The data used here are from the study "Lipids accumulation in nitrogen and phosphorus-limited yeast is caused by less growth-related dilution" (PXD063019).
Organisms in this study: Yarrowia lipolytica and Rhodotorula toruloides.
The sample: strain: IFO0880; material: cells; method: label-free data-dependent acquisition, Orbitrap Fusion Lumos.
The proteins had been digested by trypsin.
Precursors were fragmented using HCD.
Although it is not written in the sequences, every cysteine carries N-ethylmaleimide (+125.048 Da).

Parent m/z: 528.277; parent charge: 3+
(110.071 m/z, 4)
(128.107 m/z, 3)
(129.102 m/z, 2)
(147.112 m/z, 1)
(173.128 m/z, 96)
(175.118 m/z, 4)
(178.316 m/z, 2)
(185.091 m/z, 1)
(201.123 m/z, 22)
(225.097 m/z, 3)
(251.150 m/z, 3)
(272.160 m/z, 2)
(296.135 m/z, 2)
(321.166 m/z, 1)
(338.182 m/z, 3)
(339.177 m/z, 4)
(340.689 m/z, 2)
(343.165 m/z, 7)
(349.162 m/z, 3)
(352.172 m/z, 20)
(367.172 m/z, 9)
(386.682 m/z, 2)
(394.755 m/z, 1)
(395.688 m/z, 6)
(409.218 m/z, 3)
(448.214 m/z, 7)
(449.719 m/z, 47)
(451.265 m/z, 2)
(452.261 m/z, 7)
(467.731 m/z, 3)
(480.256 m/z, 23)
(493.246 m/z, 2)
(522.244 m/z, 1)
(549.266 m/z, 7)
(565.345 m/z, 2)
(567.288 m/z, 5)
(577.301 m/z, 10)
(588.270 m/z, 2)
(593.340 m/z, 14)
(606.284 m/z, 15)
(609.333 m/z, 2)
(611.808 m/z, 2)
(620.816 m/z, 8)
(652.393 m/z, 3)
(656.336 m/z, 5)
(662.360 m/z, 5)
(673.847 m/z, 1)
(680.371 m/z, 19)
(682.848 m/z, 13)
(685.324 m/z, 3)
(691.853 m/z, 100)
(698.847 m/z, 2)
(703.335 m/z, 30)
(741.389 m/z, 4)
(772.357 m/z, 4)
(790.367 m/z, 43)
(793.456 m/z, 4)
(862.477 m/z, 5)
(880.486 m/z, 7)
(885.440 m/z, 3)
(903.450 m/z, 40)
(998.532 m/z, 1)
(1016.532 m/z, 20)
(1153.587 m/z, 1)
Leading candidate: TVAASHLISPGTGSER (prob. 99%)
Mods: none | Formula: C66H111N21O24 | Theoretical neutral mass: 1581.8111 Da | Neutral mass: 1581.809 Da | Residues whose order the peaks leave open: G13-E15
Labelled peaks: 110.071: immonium H | 173.128: a2 | 175.118: y1 | 185.091: internal SP | 201.123: b2 | 225.097: internal SH | 251.150: internal HL | 272.160: b3 | 296.135: internal ASH | 338.182: internal SHL | 340.689: b7++ | 343.165: y7-H2O++ | 352.172: y7++ | 367.172: internal AASH | 386.682: y8-H2O++ | 395.688: y8++ | 409.218: internal ASHL | 448.214: y4 | 451.265: internal SHLI | 549.266: y5 | 567.288: b6 | 577.301: y11++ | 588.270: y6-H2O | 606.284: y6 | 611.808: y12-H2O++ | 620.816: y12++ | 656.336: y13++ | 662.360: b7-H2O | 680.371: b7 | 682.848: y14-H2O++ | 685.324: y7-H2O | 691.853: y14++ | 703.335: y7 | 741.389: y15++ | 772.357: y8-H2O | 790.367: y8 | 793.456: b8 | 862.477: b9-H2O | 880.486: b9 | 885.440: y9-H2O | 903.450: y9 | 998.532: y10-H2O | 1016.532: y10 | 1153.587: y11